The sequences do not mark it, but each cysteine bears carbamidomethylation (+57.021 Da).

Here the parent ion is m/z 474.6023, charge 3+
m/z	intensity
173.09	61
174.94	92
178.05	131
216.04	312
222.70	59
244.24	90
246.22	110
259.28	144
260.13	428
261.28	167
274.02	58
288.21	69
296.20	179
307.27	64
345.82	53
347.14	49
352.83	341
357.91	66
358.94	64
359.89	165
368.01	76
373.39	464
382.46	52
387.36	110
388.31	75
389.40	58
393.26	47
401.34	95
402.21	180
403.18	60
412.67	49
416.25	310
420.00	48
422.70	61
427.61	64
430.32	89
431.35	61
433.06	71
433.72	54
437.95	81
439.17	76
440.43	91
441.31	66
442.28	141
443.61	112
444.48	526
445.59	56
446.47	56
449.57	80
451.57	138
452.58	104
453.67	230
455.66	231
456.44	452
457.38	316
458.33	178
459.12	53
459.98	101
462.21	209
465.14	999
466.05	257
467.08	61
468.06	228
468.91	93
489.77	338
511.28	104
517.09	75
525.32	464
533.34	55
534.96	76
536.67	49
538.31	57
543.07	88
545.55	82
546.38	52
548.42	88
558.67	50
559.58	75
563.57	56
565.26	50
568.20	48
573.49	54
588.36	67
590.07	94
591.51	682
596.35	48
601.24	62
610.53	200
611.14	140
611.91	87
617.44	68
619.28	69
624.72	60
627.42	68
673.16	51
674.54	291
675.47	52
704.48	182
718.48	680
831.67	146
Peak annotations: 373.39 (y3), 444.48 (y4), 591.51 (y5), 704.48 (y6), 352.83 (y6(2+)), 437.95 (y8(2+)), 543.07 (y10(2+)), 548.42 (b5), 718.48 (b7), 359.89 (b7(2+)), 831.67 (b8), 416.25 (b8(2+)), 489.77 (b9(2+)), 525.32 (b10(2+)), 259.28 (y2-NH3), 445.59 (y4 13C)
Top hit: ISHPIAVIM[Oxidation]APTR
Confidence in the match: 0.99
Precursor error: -0.7 ppm | Share of listed intensity explained: 33% | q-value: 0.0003 | Source protein: Probable eukaryotic initiation factor 4A (Tb09.211.3510, Q38DF6) | Location: 363-375 | Measured neutral mass: 1420.785 Da

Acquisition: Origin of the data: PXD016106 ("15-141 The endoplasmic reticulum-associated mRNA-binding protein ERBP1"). The sample was taken from Trypanosoma brucei. Sample details: material: bloodstream-form cells, affinity-purified protein complexes; extract: tandem affinity purification eluate. Protease used: trypsin. Instrument = LTQ Orbitrap; fragmentation = CID. Expect fragment mass errors of up to 0.5 m/z.